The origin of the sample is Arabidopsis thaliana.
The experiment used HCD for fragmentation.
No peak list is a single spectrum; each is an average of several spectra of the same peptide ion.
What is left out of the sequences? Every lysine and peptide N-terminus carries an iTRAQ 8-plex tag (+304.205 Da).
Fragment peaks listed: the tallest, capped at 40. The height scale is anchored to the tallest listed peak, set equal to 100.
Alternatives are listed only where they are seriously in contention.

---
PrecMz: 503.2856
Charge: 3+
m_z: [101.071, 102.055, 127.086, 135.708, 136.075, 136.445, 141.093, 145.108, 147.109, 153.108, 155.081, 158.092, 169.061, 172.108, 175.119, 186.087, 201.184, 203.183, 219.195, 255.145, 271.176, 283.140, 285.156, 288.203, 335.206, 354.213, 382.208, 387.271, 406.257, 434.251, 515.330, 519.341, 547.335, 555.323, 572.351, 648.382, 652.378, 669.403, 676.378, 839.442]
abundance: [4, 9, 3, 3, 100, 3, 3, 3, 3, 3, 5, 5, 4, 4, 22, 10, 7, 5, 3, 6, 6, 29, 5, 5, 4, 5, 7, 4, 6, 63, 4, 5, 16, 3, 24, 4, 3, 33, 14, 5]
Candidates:
* EIEYPGQVLR | 0.99
Chemical formula: C61[13C]7H110N17[15N]O20 | Theoretical neutral mass: 1506.8349 Da | Intensity explained: 89% | Backbone bonds with an ion: 9 of 9 | Source protein: Oxygen-evolving enhancer protein 2-1, chloroplastic (PSBP1, Q42029) | Residues: 116-125 | Protein's organism: Arabidopsis thaliana | Residues whose order the peaks leave open: none
Fragment matches:
- Imm-Y, 136.08
- b1, 434.25
- y6, 669.40
- PGQ internal, 283.14
- y5, 572.35
- y1, 175.12
- b2, 547.34
- b3, 676.38
- GQ internal, 186.09
- Imm-E, 102.06
- PGQV internal, 382.21
- y2-NH3, 271.18
- a1, 406.26
- a2, 519.34
- GQV internal, 285.16
- b4, 839.44
- y1-NH3, 158.09
- y2, 288.20
- PG internal, 155.08
- y4, 515.33
- y3, 387.27
- a3, 648.38
- Imm-Q, 101.07
- y6++, 335.21
- y6-NH3, 652.38
- PG-CO internal, 127.09
- y5-NH3, 555.32